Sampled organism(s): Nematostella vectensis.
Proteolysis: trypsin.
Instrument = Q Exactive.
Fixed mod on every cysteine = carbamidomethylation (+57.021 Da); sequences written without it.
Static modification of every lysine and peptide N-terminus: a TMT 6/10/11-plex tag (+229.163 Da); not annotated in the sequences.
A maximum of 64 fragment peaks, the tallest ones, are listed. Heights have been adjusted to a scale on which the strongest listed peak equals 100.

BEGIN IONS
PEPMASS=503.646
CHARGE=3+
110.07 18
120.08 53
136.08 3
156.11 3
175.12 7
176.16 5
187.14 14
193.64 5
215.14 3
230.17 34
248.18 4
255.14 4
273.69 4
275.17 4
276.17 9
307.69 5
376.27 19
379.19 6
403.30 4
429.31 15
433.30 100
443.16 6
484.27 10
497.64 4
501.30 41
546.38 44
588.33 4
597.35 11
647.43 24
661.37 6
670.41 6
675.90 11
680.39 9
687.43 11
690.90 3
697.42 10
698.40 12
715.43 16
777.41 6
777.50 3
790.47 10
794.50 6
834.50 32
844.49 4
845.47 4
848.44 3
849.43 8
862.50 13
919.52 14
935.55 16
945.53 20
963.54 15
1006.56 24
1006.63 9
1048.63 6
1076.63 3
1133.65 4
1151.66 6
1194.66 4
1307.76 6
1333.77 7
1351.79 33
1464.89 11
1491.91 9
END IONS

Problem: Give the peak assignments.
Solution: 120.08 (imm. F), 187.14 (internal LT-CO), 193.64 (b1++), 215.14 (internal LT), 230.17 (tag ion), 273.69 (y3++), 307.69 (b3++), 376.27 (y1), 433.30 (y2), 484.27 (b2-NH3), 497.64 (p-H2O+++), 501.30 (b2), 546.38 (y3), 597.35 (b3-NH3), 647.43 (y4), 687.43 (a4), 697.42 (b4-H2O), 698.40 (b4-NH3), 715.43 (b4), 794.50 (y5), 834.50 (a5), 844.49 (b5-H2O), 845.47 (b5-NH3), 862.50 (b5), 935.55 (a6), 945.53 (b6-H2O), 963.54 (b6), 1048.63 (a7), 1076.63 (b7), 1133.65 (b8)

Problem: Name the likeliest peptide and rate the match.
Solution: RDLTFTLGK 0.99